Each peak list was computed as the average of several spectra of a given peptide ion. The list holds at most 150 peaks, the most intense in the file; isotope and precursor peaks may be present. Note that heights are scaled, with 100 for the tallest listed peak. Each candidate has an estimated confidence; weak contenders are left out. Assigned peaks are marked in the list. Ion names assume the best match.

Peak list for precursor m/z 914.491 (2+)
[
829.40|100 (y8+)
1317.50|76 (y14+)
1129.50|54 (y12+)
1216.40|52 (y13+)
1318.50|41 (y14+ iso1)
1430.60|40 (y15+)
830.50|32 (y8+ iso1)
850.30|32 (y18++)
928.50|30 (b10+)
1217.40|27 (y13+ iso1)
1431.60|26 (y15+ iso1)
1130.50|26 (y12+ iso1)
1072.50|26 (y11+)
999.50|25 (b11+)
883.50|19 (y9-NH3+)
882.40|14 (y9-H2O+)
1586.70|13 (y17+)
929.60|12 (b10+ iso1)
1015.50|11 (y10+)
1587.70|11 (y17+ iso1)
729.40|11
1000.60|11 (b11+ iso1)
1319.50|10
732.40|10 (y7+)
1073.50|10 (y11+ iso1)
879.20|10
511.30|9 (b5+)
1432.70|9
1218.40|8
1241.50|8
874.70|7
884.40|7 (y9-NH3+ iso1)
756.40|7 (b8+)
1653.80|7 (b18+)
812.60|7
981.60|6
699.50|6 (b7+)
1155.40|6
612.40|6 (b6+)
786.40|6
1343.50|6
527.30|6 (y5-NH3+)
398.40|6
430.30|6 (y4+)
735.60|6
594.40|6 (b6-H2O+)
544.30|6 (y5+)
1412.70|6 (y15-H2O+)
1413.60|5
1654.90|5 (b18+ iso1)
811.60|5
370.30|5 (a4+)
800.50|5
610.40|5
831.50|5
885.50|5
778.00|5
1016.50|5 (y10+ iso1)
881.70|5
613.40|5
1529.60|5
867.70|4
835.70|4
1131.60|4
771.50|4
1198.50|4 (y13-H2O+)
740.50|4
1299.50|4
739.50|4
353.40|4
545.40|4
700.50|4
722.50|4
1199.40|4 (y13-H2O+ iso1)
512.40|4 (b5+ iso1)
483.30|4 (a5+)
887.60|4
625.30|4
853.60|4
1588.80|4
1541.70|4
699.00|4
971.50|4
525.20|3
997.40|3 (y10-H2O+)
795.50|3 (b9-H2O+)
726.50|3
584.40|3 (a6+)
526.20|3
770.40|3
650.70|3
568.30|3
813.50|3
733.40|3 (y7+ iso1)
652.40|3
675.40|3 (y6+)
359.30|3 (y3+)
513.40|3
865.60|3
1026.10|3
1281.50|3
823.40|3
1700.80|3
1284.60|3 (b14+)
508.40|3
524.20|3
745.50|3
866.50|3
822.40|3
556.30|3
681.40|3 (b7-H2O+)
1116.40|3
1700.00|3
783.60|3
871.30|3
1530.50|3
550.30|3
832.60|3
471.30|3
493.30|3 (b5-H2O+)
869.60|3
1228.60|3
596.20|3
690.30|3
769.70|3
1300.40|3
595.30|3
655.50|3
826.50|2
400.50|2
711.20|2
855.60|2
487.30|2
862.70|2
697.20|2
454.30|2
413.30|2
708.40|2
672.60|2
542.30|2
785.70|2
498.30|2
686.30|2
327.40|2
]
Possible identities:
- KIGVLTSGGDAPGMNAAIR, probability 99%
Calculated mass: 1826.9673 Da | Matched intensity: 69% | Protein match: ATP-dependent 6-phosphofructokinase isozyme 1 (pfkA, P0A796) | Position in protein: 4-22 | Residues whose order the peaks leave open: G3-V4, A17-I18

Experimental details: Material from Escherichia coli was analysed. How were the ions fragmented? By CID. Fragment tolerance: 0.5 m/z.